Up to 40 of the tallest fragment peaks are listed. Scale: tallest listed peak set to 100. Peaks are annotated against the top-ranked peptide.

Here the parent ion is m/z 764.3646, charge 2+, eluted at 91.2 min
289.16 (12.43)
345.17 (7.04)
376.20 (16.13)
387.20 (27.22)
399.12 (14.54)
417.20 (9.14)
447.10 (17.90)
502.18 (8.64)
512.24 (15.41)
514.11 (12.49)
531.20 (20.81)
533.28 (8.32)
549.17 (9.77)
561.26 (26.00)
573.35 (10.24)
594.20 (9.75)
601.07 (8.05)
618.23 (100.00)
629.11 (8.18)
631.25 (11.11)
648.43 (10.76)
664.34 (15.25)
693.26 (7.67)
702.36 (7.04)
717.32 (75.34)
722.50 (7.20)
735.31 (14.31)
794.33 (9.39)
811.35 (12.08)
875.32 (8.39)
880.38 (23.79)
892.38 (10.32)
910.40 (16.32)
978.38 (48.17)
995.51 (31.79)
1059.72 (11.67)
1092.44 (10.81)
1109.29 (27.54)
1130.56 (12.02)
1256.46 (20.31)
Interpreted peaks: 289.16 (y2 +NR) | 376.20 (y3 +S) | 447.10 (y4 +A) | 561.26 (y5 +N) | 618.23 (y6 +G) | 717.32 (y7 +V) | 880.38 (y8 +Y) | 995.51 (y9 +D) | 1256.46 (y11 +FN) | 664.34 (y12(2+) +A) | 533.28 (b5) | 811.35 (b7 +DY) | 910.40 (b8 +V) | 978.38 (y9-NH3) | 1092.44 (y10-NH3) | 631.25 (b6-NH3) | 794.33 (b7-NH3) | 892.38 (b8-H2O)
Putative IDs:
1) VTAFNDYVGNASNR: 0.99
Modifications: none
Calculated mass: 1526.7114 Da
Precursor error: +2.1 ppm
Intensity explained: 63%
Backbone bonds with an ion: 10 of 13
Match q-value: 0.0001
Residues whose order the peaks leave open: V1-T2, F4-N5, N13-R14

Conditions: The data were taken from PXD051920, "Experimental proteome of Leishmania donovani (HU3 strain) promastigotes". The sample was taken from Leishmania donovani. Experimental condition: strain: HU3; material: promastigote cells; time: mid-logarithmic growth phase; medium: RPMI with 10% fetal bovine serum and hemin. The sample was digested using trypsin. MS instrument: LTQ Orbitrap Velos. Fragments were measured at unit resolution, so match them within 0.5 m/z.